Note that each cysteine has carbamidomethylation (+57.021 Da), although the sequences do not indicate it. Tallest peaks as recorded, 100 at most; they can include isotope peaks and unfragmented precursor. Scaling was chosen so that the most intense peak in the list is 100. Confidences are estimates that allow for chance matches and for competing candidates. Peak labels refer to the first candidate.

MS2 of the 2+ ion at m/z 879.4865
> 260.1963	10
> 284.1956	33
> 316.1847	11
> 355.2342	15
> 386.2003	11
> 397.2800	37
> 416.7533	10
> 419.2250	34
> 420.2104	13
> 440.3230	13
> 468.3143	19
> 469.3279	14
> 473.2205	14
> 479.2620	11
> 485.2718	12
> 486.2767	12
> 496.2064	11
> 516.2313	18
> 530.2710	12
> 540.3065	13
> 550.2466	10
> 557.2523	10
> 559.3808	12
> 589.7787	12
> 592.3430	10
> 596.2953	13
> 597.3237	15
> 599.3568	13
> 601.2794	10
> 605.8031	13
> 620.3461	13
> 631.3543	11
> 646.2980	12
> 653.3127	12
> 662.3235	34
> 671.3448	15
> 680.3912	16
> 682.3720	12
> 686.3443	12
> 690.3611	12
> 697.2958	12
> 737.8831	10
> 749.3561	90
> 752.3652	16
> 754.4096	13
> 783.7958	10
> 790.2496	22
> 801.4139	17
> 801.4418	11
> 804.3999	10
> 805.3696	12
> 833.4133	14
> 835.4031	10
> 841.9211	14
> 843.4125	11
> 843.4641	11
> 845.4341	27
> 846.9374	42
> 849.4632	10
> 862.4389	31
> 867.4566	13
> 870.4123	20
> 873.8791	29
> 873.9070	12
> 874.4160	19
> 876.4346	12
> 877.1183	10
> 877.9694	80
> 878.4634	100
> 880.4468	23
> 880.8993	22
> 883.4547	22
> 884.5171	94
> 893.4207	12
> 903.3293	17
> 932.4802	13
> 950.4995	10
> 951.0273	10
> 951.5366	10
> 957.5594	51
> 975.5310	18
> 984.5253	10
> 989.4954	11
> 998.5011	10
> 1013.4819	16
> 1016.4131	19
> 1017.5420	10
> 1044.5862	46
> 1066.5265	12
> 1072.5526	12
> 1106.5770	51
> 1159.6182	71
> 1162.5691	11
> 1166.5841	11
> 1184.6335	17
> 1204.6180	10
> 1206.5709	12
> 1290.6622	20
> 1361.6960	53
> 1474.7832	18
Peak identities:
| m/z | ion |
|---|---|
| 260.1963 | y2 |
| 284.1956 | b3 |
| 397.2800 | b4 |
| 440.3230 | a5 |
| 468.3143 | b5 |
| 559.3808 | y5 |
| 599.3568 | b6 |
| 737.8831 | y14²⁺ |
| 801.4139 | b8 |
| 957.5594 | y9 |
| 1044.5862 | y10 |
| 1159.6182 | y11 |
| 1290.6622 | y12 |
| 1361.6960 | y13 |
| 1474.7832 | y14 |
Putative peptide: ALVLAMDSPTAESLVLK 0.99
Elemental formula: C78H136N18O25S
Calculated mass: 1756.9645 Da
Bonds covered: 8 of 16
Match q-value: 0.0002
Precursor neutral mass: 1756.958 Da
Residues the ladder does not order: A1-V3, P9-E12, S13-V15, L16-K17

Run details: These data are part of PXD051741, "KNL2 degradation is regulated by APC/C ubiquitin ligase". This sample is of Arabidopsis thaliana origin. Conditions of this sample: extract: IgG bead affinity purification, in-gel tryptic digest. Enzyme used for proteolysis: trypsin. The instrument was maXis.